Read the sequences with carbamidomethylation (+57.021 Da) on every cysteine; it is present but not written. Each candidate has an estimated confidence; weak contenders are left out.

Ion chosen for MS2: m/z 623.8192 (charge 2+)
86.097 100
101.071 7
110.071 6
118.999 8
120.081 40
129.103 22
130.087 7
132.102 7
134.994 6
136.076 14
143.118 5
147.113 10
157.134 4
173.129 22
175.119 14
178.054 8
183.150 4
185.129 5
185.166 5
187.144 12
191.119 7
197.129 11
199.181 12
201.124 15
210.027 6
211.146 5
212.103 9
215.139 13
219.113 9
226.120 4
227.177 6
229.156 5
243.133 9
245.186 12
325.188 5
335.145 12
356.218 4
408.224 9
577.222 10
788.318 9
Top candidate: FAENDPNLTLL
Confidence: moderate, 80%
Peak annotations: 86.097 is immonium L/I, 120.081 is immonium F, 132.102 is y1, 187.144 is LT-CO internal, 191.119 is a2, 197.129 is LT-H2O internal, 212.103 is PN internal, 215.139 is LT internal, 219.113 is b2, 227.177 is y2-H2O, 245.186 is y2, 325.188 is PNL internal, 577.222 is b5, 788.318 is b7

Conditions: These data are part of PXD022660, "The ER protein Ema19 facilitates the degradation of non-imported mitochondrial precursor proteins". Organisms in this study: Chlamydomonas reinhardtii and Saccharomyces cerevisiae. The sample: material: cell lysate; medium: full medium with 2% glucose; extract: GFP-Trap co-immunoprecipitation, on-bead tryptic digest. Proteolysis: trypsin. Data were collected on Q Exactive HF. Charge deconvolution was applied to those fragments whose charge was readable.